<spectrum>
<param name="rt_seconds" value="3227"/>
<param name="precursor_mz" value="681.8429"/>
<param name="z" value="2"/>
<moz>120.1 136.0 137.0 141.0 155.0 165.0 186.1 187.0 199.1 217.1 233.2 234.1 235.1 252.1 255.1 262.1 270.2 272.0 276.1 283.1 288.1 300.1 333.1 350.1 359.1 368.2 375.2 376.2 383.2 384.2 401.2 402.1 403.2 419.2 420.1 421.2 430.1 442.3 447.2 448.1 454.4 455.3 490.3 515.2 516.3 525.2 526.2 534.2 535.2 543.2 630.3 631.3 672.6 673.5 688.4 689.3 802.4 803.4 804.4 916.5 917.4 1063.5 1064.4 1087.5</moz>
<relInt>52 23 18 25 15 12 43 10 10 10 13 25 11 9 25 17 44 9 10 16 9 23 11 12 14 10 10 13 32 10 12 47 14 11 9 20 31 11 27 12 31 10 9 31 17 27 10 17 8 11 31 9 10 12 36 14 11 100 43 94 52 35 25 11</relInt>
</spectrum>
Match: GGANFLDYAAIDK(+8.01) (prob. 0.99)
Modifications: a heavy SILAC label on K13
Formula: C55[13C]6H91N13[15N]2O20
Cleavages seen: 10 of 12
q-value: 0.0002
From protein: Elongation factor Tu, mitochondrial (TUF1, P02992)
Location: 76-88
Taxon: Saccharomyces cerevisiae
Observed mass: 1361.671 Da
Fragment matches: F immonium at 120.1; Y immonium at 136.0; y1 at 155.0; b3 at 186.1; y2-H2O at 252.1; y2 at 270.2; a4 at 272.0; b4-NH3 at 283.1; b4 at 300.1; y3 at 383.2; y3 M+1 at 384.2; y7++ at 402.1; a5 at 419.2; b5-NH3 at 430.1; b5 at 447.2; y4 at 454.4; y4 M+1 at 455.3; y5 at 525.2; y5 M+1 at 526.2; b6-NH3 at 543.2; y6 at 688.4; y6 M+1 at 689.3; y7 at 803.4; y7 M+1 at 804.4; y8 at 916.5; y8 M+1 at 917.4; y9 at 1063.5; y9 M+1 at 1064.4

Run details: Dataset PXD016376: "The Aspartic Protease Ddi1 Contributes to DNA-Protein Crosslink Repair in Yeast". The sample is from Saccharomyces cerevisiae. Recorded for this sample: material: chromatin fraction. Protease for the digest: trypsin. How were the spectra acquired? On Orbitrap Fusion, using HCD. Fragments were measured at unit resolution, so match them within 0.5 m/z.